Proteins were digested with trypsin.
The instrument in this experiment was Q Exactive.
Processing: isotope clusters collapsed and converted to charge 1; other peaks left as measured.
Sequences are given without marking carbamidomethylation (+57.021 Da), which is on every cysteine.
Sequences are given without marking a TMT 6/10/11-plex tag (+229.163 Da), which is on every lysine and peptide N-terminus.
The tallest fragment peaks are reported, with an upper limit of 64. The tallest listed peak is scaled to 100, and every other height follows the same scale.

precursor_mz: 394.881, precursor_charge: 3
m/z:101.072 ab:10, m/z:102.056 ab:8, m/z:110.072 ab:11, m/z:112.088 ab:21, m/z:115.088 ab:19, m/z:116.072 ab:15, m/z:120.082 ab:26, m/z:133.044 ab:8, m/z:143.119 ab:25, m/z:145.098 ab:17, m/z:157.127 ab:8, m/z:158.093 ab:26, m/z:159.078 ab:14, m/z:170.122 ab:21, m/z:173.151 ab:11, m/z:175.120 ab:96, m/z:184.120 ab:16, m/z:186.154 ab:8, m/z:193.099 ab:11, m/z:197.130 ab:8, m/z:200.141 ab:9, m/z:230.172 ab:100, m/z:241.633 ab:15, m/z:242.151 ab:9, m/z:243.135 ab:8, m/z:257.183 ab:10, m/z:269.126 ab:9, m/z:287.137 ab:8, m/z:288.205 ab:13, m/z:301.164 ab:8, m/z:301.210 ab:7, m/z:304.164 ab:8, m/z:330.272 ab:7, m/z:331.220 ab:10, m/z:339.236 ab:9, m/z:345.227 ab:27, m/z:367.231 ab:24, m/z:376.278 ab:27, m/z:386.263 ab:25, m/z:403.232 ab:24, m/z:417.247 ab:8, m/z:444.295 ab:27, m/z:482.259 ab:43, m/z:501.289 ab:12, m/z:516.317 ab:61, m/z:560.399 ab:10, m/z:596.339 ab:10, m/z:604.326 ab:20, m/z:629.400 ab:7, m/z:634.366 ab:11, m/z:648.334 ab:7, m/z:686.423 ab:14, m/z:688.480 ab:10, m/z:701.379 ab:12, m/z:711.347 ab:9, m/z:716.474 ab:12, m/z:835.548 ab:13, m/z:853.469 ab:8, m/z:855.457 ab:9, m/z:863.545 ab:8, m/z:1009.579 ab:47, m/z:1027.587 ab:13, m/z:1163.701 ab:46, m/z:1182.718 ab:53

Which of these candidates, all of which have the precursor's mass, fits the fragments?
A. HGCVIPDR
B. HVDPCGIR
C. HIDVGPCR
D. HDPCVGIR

Answer: D
b and y ions that find a matching peak: 3 for A, 5 for B, 3 for C and 10 for D.

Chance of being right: 99%
Peak identities: 110.07: immonium H | 112.09: immonium R-NH3 | 133.04: immonium C(cam) | 158.09: y1-NH3+ | 175.12: y1+ | 184.12: b1++ | 230.17: cleaved tag | 241.63: b2++ | 288.21: y2+ | 339.24: a1+ | 345.23: y3+ | 367.23: b1+ | 444.30: y4+ | 482.26: b2+ | 604.33: y5+ | 701.38: y6+